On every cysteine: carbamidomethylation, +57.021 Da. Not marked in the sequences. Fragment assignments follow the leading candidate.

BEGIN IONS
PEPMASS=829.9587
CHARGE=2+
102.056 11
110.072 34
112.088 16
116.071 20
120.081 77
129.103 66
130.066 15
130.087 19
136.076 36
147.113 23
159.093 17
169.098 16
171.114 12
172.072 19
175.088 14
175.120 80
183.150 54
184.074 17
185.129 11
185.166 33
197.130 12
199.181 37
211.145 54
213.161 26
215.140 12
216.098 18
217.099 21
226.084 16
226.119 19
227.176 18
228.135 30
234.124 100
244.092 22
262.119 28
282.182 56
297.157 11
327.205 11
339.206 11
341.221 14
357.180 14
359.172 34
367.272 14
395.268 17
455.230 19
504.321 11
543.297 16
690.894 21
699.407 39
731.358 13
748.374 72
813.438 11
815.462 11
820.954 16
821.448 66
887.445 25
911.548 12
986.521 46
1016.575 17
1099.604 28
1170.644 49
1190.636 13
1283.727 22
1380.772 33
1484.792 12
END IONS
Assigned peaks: y1 = 175.120 | y6 = 748.374 | y12^2 = 699.407 | b2 = 262.119 | b3 = 359.172 | b5 = 543.297 | b8 = 911.548 | b13 = 1484.792 | y7-NH3 = 887.445 | y8-NH3 = 986.521 | y9-NH3 = 1099.604 | y10-NH3 = 1170.644 | y11-NH3 = 1283.727 | y12-NH3 = 1380.772 | y12-NH3^2 = 690.894 | b4-NH3 = 455.230 | a2 = 234.124 | parent-H2O^2 = 820.954 | parent-NH3^2 = 821.448 | internal-PL-CO = 183.150 | internal-LA = 185.129 | internal-IV-CO = 185.166 | internal-PL = 211.145 | internal-IV = 213.161 | internal-PLA = 282.182 | internal-PLAI = 395.268 | immonium R-NH3 = 112.088 | immonium F = 120.081
Possible sequences:
  NFPLAIVRPSFQNR	90%
Modified residues: none; Molecular formula: C76H119N23O19; Calculated mass: 1657.9053 Da; Precursor mass error: -1.5 ppm; Share of listed intensity explained: 61%; Bond coverage: 5 of 13; Source protein: DNA-directed RNA polymerase I subunit RPA2 (acr-2, O74633); Order not fixed by the main ion series: N1-F2, L4-A5, I6-R8, P9-N13

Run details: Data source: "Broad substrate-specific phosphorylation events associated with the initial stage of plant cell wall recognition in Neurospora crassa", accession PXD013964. Material from Neurospora crassa was analysed. Conditions of this sample: strain: FGSC 2489; genotype: wild type; medium: Vogel's salts, pre-grown on 2% sucrose; treatment: cellobiose; dose: 0.5%; time: 2 minute. Protease for the digest: trypsin. MS/MS acquired on Q Exactive.